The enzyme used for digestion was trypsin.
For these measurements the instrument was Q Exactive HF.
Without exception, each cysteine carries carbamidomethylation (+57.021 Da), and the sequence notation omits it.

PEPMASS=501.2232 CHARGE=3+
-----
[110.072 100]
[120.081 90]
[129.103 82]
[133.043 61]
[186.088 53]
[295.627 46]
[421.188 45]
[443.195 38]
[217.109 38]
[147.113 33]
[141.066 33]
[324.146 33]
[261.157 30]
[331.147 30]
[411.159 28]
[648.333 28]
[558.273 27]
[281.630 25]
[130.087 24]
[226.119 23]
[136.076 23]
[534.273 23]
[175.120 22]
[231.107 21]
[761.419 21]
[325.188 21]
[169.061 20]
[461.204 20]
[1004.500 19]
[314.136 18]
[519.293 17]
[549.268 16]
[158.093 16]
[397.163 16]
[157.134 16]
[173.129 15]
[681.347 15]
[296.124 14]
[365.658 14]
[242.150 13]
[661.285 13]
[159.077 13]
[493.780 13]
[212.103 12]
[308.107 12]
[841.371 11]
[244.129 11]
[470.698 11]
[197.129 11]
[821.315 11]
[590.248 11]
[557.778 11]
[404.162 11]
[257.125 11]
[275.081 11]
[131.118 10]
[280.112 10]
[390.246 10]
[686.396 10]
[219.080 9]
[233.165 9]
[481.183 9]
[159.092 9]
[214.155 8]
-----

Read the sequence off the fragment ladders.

With m/z 501.2232 and charge 3+, the precursor has a neutral mass of 1500.648 Da.

y series, C-terminal residue first, counted from water plus a proton (19.018):
y1 147.113: +128.095 = K
y2 261.157: +114.044 = N
y3 421.188: +160.031 = C(+57.02)
y4 534.273: +113.085 = L/I
y5 681.347: +147.074 = F
y6 841.371: +160.024 = C(+57.02)
The whole peptide (MH+) lies 660.28 above the last y ion, matching a gap, not read here

We read the b series from the N-terminus, starting from a proton (1.007):
b2 324.146: +323.139 = a gap (could be H + W, in either order)
b3 461.204: +137.058 = H
b4 590.248: +129.044 = E
b5 661.285: +71.037 = A
b6 821.315: +160.030 = C(+57.02)

That gives {323.139}HEACFLCNK; these steps do not settle the rest. L is written for L/I.

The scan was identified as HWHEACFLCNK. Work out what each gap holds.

- HW: calculated 323.138, observed 323.139
Total: 1500.639 Da calculated, 1500.648 Da from the precursor.

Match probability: 99%
Peak identities: immonium H (110.072) | immonium F (120.081) | y1-H2O (129.103) | y1-NH3 (130.087) | immonium C(cam) (133.043) | y1 (147.113) | immonium W (159.092) | b3(2+) (231.107) | y2-NH3 (244.129) | y2 (261.157) | internal CN (275.081) | internal CF-CO (280.112) | b4(2+) (295.627) | internal CF (308.107) | b2 (324.146) | b5(2+) (331.147) | y3-NH3 (404.162) | b6(2+) (411.159) | y3 (421.188) | b3-H2O (443.195) | b3 (461.204) | y4 (534.273) | b4 (590.248) | b5 (661.285) | y5 (681.347) | b6 (821.315) | y6 (841.371)